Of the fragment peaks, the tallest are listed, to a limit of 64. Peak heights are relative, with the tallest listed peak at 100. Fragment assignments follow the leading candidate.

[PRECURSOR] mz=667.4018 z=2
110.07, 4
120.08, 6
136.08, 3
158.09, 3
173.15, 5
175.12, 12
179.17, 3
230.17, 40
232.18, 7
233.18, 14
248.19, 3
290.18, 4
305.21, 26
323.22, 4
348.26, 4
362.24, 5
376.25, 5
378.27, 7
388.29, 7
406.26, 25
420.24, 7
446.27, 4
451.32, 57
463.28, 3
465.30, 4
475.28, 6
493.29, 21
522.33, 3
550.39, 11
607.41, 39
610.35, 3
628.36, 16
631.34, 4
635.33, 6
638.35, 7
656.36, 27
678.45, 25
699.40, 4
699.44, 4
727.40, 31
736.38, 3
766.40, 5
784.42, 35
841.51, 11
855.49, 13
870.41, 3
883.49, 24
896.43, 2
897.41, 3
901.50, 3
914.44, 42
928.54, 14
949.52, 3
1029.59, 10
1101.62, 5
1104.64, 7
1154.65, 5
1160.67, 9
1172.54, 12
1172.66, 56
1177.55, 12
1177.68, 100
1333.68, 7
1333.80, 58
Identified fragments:
ion	m/z
Y immonium	136.08
tag ion	305.21
a1+	378.27
b1+	406.26
y1+	451.32
a2+	465.30
b2-H2O+	475.28
b2+	493.29
y2+	550.39
y3+	607.41
a3+	628.36
b3-H2O+	638.35
b3+	656.36
y4+	678.45
a4+	699.40
b4+	727.40
b5-H2O+	766.40
b5+	784.42
y5+	841.51
a6+	855.49
b6+	883.49
y6+	928.54
precursor+	1333.80
Peptide matches:
  [TMTpro]-TSYAGVK[TMTpro] [0.99]
Modifications: a TMTpro tag on the N-terminus and a TMTpro tag on K7
Chemical formula: C48[13C]14H102N10[15N]4O17
Share of listed intensity explained: 51%
Bond coverage: 6 of 6
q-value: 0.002
Protein: Ectonucleoside triphosphate diphosphohydrolase 1 (ENTPD1, P49961)
Position in protein: 399-405
Taxon: Homo sapiens
Order not fixed by the main ion series: none

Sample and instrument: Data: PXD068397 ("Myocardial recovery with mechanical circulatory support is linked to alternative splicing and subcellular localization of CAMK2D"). Sample source (organism): Homo sapiens. The protease here was trypsin. Data acquired on Q Exactive HF-X. Charge deconvolution was applied to those fragments whose charge was readable.